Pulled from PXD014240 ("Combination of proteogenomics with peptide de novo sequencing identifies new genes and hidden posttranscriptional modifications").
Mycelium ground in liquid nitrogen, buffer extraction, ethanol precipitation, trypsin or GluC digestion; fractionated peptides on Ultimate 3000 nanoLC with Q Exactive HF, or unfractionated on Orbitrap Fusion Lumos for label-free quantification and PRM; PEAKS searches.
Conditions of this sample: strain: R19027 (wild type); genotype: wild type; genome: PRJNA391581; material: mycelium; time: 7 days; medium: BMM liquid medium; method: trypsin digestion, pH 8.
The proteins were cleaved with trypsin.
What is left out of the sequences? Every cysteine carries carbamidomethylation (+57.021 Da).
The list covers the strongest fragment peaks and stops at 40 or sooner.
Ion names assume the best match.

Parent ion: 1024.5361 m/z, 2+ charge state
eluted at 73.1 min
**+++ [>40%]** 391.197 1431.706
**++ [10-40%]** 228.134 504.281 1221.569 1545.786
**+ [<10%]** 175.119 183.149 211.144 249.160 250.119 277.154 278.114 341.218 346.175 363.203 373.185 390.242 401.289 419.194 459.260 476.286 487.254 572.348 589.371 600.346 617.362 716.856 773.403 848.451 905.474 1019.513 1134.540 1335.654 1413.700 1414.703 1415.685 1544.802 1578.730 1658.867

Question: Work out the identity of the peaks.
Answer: b14+ (1431.706) | b3+ (391.197) | b4+ (504.281) | b2+ (228.134) | y12+ (1221.569) | a4+ (476.286) | y10+ (1019.513) | y15+ (1544.802) | b14-NH3+ (1414.703) | y11+ (1134.540) | b4-NH3+ (487.254) | YI internal (277.154) | b5+ (617.362) | b14-H2O+ (1413.700) | y9+ (905.474) | NY internal (278.114) | YI-CO internal (249.160) | y7-H2O+ (773.403) | a5+ (589.371) | IP-CO internal (183.149) | y1+ (175.119) | b3-H2O+ (373.185) | b5-NH3+ (600.346) | a3+ (363.203) | y3+ (401.289) | y8+ (848.451) | IP internal (211.144) | NY-CO internal (250.119) | YII internal (390.242)

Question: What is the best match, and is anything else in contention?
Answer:
  LNYIIPISDNGGSSSELIR (prob. 0.99)